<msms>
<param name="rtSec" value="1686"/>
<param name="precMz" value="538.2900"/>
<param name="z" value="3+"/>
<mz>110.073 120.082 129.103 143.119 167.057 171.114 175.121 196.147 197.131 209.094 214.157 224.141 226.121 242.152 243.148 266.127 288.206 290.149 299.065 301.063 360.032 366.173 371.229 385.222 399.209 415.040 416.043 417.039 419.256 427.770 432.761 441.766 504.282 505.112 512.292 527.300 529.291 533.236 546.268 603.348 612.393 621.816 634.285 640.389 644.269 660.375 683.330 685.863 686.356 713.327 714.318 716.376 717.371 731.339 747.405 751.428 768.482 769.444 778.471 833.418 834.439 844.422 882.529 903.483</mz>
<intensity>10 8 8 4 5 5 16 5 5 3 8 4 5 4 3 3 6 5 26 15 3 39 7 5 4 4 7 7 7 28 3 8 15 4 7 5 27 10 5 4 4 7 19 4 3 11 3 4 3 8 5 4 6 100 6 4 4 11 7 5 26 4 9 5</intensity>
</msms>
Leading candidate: NKKPPGFLPTNEDR
Posterior probability: 0.99
Monoisotopic mass: 1611.8369 Da | From protein: Sodium/iodide cotransporter (SLC5A5, Q92911) | Protein positions: 598-611 | Protein's organism: Homo sapiens | Stretches of unproven order: N1-K2, P4-F7, N11-E12
Fragment ions: Imm-F 120.082 | y1 175.121 | b2-NH3 226.121 | b2 243.148 | y2 290.149 | y6^2+ 366.173 | b7^2+ 385.222 | int PPGF 399.209 | b8-H2O^2+ 432.761 | b8^2+ 441.766 | int PPGFL 512.292 | y4 533.236 | y11^2+ 621.816 | y5 634.285 | y12^2+ 685.863 | y6-H2O 713.327 | y6-NH3 714.318 | y6 731.339 | b7-H2O 751.428 | b7 769.444 | y7 844.422 | b8 882.529

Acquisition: The origin of the sample is Homo sapiens. Tandem mass spectra were obtained by HCD.